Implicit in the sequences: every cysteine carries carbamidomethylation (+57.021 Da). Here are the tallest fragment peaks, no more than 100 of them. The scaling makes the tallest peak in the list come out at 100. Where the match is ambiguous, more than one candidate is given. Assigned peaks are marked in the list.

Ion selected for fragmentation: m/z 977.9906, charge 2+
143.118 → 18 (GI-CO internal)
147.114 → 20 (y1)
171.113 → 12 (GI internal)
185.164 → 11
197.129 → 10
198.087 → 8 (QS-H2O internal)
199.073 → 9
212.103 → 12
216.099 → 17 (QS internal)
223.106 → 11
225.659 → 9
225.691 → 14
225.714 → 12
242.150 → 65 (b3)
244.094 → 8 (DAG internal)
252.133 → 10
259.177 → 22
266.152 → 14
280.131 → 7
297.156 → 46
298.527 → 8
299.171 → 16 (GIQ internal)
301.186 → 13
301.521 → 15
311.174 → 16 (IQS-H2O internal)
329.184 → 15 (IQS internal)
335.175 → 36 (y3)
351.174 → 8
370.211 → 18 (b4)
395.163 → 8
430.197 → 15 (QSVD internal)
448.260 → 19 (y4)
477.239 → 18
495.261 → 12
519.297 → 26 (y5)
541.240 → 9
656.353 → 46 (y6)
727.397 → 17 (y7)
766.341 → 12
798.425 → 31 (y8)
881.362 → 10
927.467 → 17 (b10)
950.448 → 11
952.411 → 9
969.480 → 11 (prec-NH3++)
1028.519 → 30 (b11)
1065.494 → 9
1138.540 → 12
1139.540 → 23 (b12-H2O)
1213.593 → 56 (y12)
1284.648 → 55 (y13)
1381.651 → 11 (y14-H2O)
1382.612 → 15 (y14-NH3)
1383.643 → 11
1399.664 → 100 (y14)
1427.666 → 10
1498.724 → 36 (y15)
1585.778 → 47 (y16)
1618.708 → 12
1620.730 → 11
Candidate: AGIQSVDAGQTEAAHALGMK
Reliability: very high
Not ruled out: none in contention
Molecular formula: C81H135N25O29S
Bond coverage: 15 of 19
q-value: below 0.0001

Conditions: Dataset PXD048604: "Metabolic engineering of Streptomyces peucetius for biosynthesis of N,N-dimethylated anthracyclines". Sample origin: Streptomyces peucetius subsp. caesius. The peptides result from digestion with trypsin. Peptides were fragmented with HCD and the spectra were recorded on Q Exactive HF.